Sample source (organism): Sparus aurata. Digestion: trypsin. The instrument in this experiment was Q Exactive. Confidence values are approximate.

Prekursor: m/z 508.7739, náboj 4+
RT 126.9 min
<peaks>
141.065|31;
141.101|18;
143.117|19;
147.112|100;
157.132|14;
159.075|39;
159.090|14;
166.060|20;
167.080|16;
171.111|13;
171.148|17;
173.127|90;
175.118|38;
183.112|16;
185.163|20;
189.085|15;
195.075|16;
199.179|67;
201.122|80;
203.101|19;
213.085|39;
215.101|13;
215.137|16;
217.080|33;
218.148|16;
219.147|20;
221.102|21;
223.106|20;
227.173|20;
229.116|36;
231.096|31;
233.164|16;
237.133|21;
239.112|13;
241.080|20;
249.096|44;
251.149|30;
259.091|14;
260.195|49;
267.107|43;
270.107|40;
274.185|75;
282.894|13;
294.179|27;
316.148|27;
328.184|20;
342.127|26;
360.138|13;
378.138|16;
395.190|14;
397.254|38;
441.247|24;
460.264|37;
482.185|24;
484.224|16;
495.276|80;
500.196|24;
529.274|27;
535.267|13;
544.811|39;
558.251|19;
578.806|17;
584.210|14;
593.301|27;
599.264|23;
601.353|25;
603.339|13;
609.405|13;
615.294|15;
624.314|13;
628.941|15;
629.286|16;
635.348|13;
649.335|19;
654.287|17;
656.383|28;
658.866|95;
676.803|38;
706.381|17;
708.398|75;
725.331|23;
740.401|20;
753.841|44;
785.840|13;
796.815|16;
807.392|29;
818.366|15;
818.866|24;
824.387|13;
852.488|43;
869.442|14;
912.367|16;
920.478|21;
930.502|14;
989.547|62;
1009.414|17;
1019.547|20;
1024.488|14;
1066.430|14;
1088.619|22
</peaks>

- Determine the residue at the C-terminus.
  Lysine [K].

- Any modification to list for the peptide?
  No modification to report.

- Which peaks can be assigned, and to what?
  b2-H2O at 141.07 | y1 at 147.11 | b2 at 159.08 | y2 at 260.20 | b3-H2O at 270.11 | internal VDI at 328.18 | internal TEE-H2O at 342.13 | internal TEE at 360.14 | y3 at 397.25 | y8^2 at 495.28 | b5-H2O at 500.20 | y9^2 at 544.81 | b6-H2O at 599.26 | y10^2 at 601.35 | y5 at 609.41 | y11^2 at 658.87 | y12^2 at 708.40 | y7 at 852.49 | y8 at 989.55 | y9 at 1088.62

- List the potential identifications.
  GTEETVVDIVHNEVIHLK (prob. 99%)

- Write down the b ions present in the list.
  b2.